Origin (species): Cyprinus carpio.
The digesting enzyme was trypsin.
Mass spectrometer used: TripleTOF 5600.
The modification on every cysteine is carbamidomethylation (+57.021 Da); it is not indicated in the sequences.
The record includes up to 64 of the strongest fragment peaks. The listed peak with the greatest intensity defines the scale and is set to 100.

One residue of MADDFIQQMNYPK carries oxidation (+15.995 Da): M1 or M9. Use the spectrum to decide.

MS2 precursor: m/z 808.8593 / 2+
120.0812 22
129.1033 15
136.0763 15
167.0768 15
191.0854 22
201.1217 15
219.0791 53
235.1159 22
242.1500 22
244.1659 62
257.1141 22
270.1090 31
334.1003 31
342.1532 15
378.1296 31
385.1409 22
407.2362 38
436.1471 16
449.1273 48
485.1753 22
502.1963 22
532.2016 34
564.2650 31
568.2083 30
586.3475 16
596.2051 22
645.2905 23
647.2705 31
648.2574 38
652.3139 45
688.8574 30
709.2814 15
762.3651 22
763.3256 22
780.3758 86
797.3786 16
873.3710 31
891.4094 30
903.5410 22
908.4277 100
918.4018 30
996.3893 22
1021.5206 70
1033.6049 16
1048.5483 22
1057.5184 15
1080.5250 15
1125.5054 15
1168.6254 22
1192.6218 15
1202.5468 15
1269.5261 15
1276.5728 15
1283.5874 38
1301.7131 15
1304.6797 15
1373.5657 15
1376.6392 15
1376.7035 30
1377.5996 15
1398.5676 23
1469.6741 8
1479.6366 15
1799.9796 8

What is seen for y6 at 780.3758, y7 at 908.4277 and y8 at 1021.5206 fits M1 and does not fit M9. The position is M1, as in M[+15.9949]ADDFIQQMNYPK.

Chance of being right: 99%
Ions assigned: y2 = 244.1659 | y3 = 407.2362 | y5 = 652.3139 | y6 = 780.3758 | y7 = 908.4277 | y8 = 1021.5206 | y10 = 1283.5874 | y12 = 1469.6741 | b2 = 219.0791 | b3 = 334.1003 | b4 = 449.1273 | b5 = 596.2051 | b6 = 709.2814 | b11 = 1373.5657 | y1-H2O = 129.1033 | y7-NH3 = 891.4094 | b3-CH4SO = 270.1090 | b5-CH4SO = 532.2016 | b6-CH4SO = 645.2905 | a2 = 191.0854 | a5 = 568.2083 | IQ internal = 242.1500 | DDF internal = 378.1296 | imm(F) = 120.0812 | imm(Y) = 136.0763